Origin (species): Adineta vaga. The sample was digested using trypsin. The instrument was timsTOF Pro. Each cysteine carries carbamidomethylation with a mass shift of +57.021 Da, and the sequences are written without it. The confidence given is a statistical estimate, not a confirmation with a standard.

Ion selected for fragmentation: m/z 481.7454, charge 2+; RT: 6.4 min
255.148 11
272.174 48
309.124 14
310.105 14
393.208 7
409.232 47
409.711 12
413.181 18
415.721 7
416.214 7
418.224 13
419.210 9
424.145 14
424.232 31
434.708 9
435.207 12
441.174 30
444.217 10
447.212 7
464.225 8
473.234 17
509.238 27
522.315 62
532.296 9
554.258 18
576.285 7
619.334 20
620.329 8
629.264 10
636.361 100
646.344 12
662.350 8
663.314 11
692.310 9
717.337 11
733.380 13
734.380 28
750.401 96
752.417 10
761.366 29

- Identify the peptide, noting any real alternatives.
  DPNNIHPR [very high]

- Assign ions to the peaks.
  272.17 y2 | 409.23 y3 | 522.32 y4 | 636.36 y5 | 750.40 y6 | 424.23 y7 2+ | 441.17 b4 | 554.26 b5 | 255.15 y2-NH3 | 619.33 y5-NH3 | 733.38 y6-NH3 | 415.72 y7-NH3 2+ | 309.12 b3-H2O | 310.11 b3-NH3 | 424.15 b4-NH3 | 413.18 a4 | 473.23 precursor-NH3 2+

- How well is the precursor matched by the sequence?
  The calculated value is m/z 481.7438, and the resulting error is +3.4 ppm.

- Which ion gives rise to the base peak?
  m/z 636.361 is due to y5, that is, the last 5 residues (NIHPR), charge 1+.

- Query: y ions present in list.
  y2, y3, y4, y5, y6 and y7.